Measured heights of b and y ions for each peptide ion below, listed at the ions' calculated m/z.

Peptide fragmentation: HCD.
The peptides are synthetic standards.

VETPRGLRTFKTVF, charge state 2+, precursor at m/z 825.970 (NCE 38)
166.086 : 338 y1,
229.118 : 999 b2,
265.155 : 121 y2,
330.166 : 104 b3,
455.267 : 169 b8++,
641.366 : 110 y5,
643.372 : 331 b11++,
661.391 : 459 y11++,
711.914 : 856 y12++,
743.430 : 151 b13++,
1068.620 : 289 y9,
1157.643 : 212 b10

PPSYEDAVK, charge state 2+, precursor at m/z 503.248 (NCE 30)
147.113 : 514 y1,
195.113 : 83 b2,
246.181 : 79 y2,
282.145 : 27 b3,
317.218 : 235 y3,
362.679 : 16 y6++,
432.245 : 61 y4,
445.208 : 46 b4,
454.722 : 999 y8++,
574.251 : 47 b5,
689.278 : 183 b6,
724.351 : 63 y6,
760.315 : 214 b7,
811.383 : 203 y7,
859.383 : 185 b8,
908.436 : 531 y8

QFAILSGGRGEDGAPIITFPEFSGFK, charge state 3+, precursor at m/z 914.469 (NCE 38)
147.113 : 447 y1,
276.134 : 354 b2,
294.181 : 156 y2,
347.171 : 637 b3,
351.203 : 217 y3,
438.235 : 374 y4,
585.303 : 360 y5,
811.398 : 999 y7,
813.414 : 74 y15++,
958.467 : 336 y8,
1059.515 : 323 y9,
1172.599 : 137 y10,
1231.607 : 193 b12,
1359.665 : 153 b14,
1510.794 : 104 y14

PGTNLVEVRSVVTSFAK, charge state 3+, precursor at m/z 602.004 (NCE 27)
147.113 : 422 y1,
155.081 : 223 b2,
183.113 : 26 y3++,
218.150 : 106 y2,
256.129 : 149 b3,
365.218 : 29 y3,
370.172 : 83 b4,
452.250 : 39 y4,
483.256 : 84 b5,
483.772 : 58 b9++,
527.288 : 57 b10++,
547.322 : 429 y10++,
553.298 : 218 y5,
576.822 : 55 b11++,
582.325 : 37 b6,
611.843 : 220 y11++,
652.366 : 57 y6,
661.377 : 616 y12++,
717.919 : 192 y13++,
720.396 : 63 b14++,
774.941 : 327 y14++,
810.436 : 33 b8,
825.465 : 477 y15++,
829.449 : 41 b16++,
838.467 : 53 y8,
853.975 : 999 y16++

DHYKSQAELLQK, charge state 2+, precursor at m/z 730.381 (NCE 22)
147.113 : 67 y1,
253.093 : 439 b2,
275.171 : 157 y2,
388.255 : 102 y3,
416.156 : 280 b3,
501.340 : 124 y4,
536.757 : 41 b9++,
544.251 : 163 b4,
593.299 : 72 b10++,
604.338 : 95 y10++,
630.382 : 42 y5,
631.283 : 34 b5,
657.328 : 208 b11++,
672.867 : 999 y11++,
701.419 : 71 y6,
759.342 : 45 b6,
829.478 : 43 y7,
830.379 : 24 b7,
916.510 : 304 y8,
959.422 : 88 b8,
1044.605 : 203 y9,
1072.506 : 70 b9,
1185.590 : 172 b10,
1207.668 : 266 y10,
1313.648 : 43 b11

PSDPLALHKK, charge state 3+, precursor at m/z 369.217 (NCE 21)
147.113 : 185 y1,
185.092 : 104 b2,
206.637 : 78 y3++,
263.179 : 134 y4++,
275.208 : 110 y2,
298.698 : 58 y5++,
300.119 : 382 b3,
397.172 : 449 b4,
403.766 : 999 y7++,
412.267 : 320 y3,
461.279 : 189 y8++,
504.795 : 759 y9++,
510.256 : 300 b5,
525.351 : 286 y4,
581.293 : 224 b6,
596.388 : 414 y5

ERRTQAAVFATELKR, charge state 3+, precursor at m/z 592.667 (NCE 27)
175.119 : 702 y1,
221.630 : 53 b3++,
272.154 : 28 b4++,
336.183 : 45 b5++,
371.701 : 67 b6++,
407.220 : 143 b7++,
416.298 : 187 y3,
432.751 : 119 y7++,
456.754 : 209 b8++,
482.285 : 36 y8++,
530.288 : 95 b9++,
545.341 : 46 y4,
565.807 : 93 b10++,
616.331 : 101 b11++,
646.388 : 122 y5,
680.852 : 461 b12++,
717.425 : 229 y6,
737.394 : 159 b13++,
745.926 : 70 y13++,
801.442 : 999 b14++,
864.494 : 244 y7,
963.562 : 69 y8

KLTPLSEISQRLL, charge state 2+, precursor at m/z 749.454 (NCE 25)
132.102 : 10 y1,
242.186 : 316 b2,
245.186 : 22 y2,
343.234 : 824 b3,
401.287 : 65 y3,
529.346 : 51 y4,
553.371 : 80 b5,
578.340 : 280 y10++,
616.378 : 187 y5,
627.364 : 139 b11++,
628.864 : 483 y11++,
640.403 : 38 b6,
683.906 : 337 b12++,
685.406 : 74 y12++,
729.462 : 148 y6,
769.445 : 83 b7,
858.504 : 89 y7,
882.529 : 82 b8,
945.536 : 180 y8,
969.562 : 20 b9,
1058.620 : 69 y9,
1155.673 : 999 y10,
1256.721 : 370 y11,
1369.805 : 108 y12

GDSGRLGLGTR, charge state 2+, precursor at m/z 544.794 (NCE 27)
173.056 : 6 b2,
175.119 : 28 y1,
333.188 : 12 y3,
415.254 : 7 y8++,
458.770 : 999 y9++,
473.210 : 9 b5,
503.294 : 24 y5,
616.378 : 24 y6,
756.400 : 14 b8,
914.469 : 23 b10

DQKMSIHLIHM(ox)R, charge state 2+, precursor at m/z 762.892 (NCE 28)
175.119 : 218 y1,
244.093 : 297 b2,
322.154 : 142 y2,
372.188 : 208 b3,
459.213 : 443 y3,
503.228 : 329 b4,
572.297 : 321 y4,
590.260 : 98 b5,
641.350 : 512 y10++,
685.381 : 262 y5,
703.344 : 140 b6,
705.379 : 999 y11++,
822.440 : 631 y6,
840.403 : 259 b7,
935.524 : 147 y7,
953.487 : 270 b8,
1022.556 : 526 y8,
1066.571 : 368 b9,
1203.630 : 138 b10